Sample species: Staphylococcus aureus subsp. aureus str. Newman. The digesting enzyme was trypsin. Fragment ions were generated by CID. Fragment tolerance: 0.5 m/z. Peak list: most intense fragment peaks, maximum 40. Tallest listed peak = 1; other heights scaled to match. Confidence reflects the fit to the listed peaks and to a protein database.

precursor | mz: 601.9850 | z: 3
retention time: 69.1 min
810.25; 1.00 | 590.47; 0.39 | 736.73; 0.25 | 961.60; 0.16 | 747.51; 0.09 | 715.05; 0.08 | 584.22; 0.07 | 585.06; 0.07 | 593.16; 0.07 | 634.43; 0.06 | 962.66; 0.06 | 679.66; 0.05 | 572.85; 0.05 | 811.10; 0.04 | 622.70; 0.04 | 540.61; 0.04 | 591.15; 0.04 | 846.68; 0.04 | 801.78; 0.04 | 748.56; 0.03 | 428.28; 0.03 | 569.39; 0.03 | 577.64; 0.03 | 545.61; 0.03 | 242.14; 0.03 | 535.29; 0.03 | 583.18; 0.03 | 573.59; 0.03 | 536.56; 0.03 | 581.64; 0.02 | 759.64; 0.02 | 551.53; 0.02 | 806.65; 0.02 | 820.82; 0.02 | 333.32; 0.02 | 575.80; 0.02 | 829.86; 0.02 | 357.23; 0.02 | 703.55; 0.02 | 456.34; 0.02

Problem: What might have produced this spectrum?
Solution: GQFNNVDNVIISKPMK
Certainty: almost certain, 99%
Lower-ranked matches: nothing close

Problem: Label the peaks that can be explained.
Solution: y5 590.47, y10²⁺ 572.85, y12²⁺ 679.66, y13²⁺ 736.73, y14²⁺ 810.25, b3 333.32, b13²⁺ 715.05, y3-H2O 357.23, a7 747.51

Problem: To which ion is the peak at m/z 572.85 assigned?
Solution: Ion y10²⁺ is the peak at m/z 572.85: the last 10 residues (DNVIISKPMK), charge 2+.

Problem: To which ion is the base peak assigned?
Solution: It is y14²⁺ at m/z 810.25: the last 14 residues (FNNVDNVIISKPMK), charge 2+.

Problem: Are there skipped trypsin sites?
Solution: Missed sites: 0.

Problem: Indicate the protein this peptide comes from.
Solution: Anthranilate/para-aminobenzoate synthase component I (pabB, A0A0H3K7H3), residues 190 to 205.